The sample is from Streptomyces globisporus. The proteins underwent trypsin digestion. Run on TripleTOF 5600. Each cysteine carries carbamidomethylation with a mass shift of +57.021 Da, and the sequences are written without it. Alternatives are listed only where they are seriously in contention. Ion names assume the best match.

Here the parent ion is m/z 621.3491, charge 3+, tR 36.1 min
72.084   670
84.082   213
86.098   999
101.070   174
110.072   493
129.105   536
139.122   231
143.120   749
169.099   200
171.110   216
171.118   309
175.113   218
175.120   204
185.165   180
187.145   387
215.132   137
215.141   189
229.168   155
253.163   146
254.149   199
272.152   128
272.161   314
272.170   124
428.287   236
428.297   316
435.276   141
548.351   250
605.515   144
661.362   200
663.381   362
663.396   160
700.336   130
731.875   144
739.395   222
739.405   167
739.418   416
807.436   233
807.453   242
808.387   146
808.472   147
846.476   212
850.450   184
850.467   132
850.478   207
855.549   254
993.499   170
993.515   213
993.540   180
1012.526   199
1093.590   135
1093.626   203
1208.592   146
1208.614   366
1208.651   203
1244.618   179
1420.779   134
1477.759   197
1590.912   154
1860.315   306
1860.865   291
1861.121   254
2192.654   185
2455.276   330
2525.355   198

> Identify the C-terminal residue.
Lysine (K).

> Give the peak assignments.
428.29 [y4], 850.48 [y8], 1093.59 [y11], 1208.61 [y12], 661.36 [y13++], 1420.78 [y14], 739.41 [y15++], 1590.91 [y16], 846.48 [y17++], 171.11 [b2], 272.16 [b3], 254.15 [b3-H2O], 143.12 [a2], 84.08 [K-NH3 immonium], 86.10 [L/I immonium], 110.07 [H immonium]

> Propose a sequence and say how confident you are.
  GITIGVLDSGVDLGHPALK [almost certain]

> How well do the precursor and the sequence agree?
Since the calculated m/z is 621.3509, the error works out to -2.9 ppm.